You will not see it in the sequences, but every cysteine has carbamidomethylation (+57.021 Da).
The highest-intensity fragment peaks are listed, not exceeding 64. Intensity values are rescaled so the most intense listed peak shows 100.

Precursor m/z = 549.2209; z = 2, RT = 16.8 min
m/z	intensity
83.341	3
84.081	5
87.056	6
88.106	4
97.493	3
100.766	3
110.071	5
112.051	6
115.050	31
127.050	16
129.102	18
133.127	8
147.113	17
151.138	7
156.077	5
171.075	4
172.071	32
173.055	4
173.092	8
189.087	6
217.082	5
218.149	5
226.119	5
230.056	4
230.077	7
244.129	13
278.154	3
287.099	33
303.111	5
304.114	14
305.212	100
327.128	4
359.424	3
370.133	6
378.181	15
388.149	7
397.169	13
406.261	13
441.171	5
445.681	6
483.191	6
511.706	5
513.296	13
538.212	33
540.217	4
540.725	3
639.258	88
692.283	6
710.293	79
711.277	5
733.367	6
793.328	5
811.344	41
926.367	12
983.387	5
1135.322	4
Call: GGGDTATCCAK
Confidence: secure
Could also be: none in contention
Chemical formula: C40H68N14O18S2
Calculated mass: 1096.4277 Da
Mass error: -0.5 ppm
Share of listed intensity explained: 66%
Fragment annotation: 84.081 [immonium K-NH3] | 87.056 [a2] | 115.050 [b2] | 129.102 [y1-H2O] | 147.113 [y1] | 172.071 [b3] | 173.055 [int. GD] | 173.092 [int. TA] | 189.087 [int. DT-CO] | 217.082 [int. DT] | 218.149 [y2] | 230.077 [int. GGD] | 287.099 [b4] | 370.133 [b5-H2O] | 378.181 [y3] | 388.149 [b5] | 397.169 [y7-H2O++] | 441.171 [b6-H2O] | 483.191 [y9-H2O++] | 511.706 [y10-H2O++] | 538.212 [y4] | 540.217 [parent-H2O++] | 639.258 [y5] | 692.283 [y6-H2O] | 710.293 [y6] | 793.328 [y7-H2O] | 811.344 [y7] | 926.367 [y8] | 983.387 [y9]

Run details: The sample analysed here came from Homo sapiens. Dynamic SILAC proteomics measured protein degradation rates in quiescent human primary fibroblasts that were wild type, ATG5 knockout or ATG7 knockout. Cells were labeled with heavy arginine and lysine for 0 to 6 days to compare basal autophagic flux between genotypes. The sample: strain: HCA2-hTert; material: primary fibroblasts; genotype: wild type; treatment: heavy SILAC labeling (13C6 Arg, 13C6 Lys); time: 4 days of labeling; medium: SILAC MEM with 15% dialyzed FBS; setting: confluent quiescent culture; fraction: 2. These are HCD spectra.